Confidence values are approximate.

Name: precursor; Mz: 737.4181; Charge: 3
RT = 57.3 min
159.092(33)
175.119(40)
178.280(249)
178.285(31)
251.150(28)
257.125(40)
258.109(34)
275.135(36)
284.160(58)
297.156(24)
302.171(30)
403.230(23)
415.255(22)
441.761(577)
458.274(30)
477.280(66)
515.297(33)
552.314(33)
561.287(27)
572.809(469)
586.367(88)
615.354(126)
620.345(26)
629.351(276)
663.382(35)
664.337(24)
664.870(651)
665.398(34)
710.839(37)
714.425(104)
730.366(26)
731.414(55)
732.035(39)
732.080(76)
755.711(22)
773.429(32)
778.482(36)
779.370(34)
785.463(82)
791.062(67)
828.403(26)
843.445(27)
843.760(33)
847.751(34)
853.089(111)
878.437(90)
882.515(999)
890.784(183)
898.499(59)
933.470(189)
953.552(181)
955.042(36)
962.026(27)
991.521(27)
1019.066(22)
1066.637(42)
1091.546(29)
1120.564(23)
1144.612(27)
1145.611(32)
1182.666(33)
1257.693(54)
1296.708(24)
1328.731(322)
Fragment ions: y1 at 175.119; int. LH at 251.150; int. AQG at 257.125; b3-H2O at 284.160; int. PAQ at 297.156; b3 at 302.171; b4 at 415.255; y8²⁺ at 441.761; b8²⁺ at 458.274; y9²⁺ at 477.280; b9²⁺ at 515.297; b5 at 552.314; b10²⁺ at 572.809; y5 at 586.367; b11-H2O²⁺ at 620.345; b11²⁺ at 629.351; b12²⁺ at 664.870; b6 at 665.398; y6 at 714.425; p-H2O³⁺ at 731.414; y14²⁺ at 773.429; b7 at 778.482; y7 at 785.463; y8 at 882.515; y16²⁺ at 898.499; y9 at 953.552; y17²⁺ at 955.042; b18²⁺ at 962.026; y10 at 1066.637; b10 at 1144.612; b10+i at 1145.611; b11 at 1257.693; b12 at 1328.731
Top candidate: STLLHLIHNDLAPAQGQILR, probability 99%
Mods: none; Formula: C98H164N30O28; Calculated monoisotopic mass: 2209.2331 Da; Mass error: -0.3 ppm; Matched intensity: 72%; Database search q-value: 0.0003; Source protein: Ribosome protection protein VmlR (vmlR, P39115); Precursor neutral mass: 2209.232 Da; Order not fixed by the main ion series: S1-L3, G16-I18

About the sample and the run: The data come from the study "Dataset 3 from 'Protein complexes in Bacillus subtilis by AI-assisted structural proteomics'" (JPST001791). Species: Bacillus subtilis subsp. subtilis str. 168. Sample conditions: strain: 168; material: cells, soluble proteome; treatment: in-cell crosslinking with DSSO; extract: crosslinked peptides enriched by cation exchange and size exclusion chromatography. Enzyme used for proteolysis: trypsin. Tandem mass spectra were obtained on Orbitrap Fusion Lumos.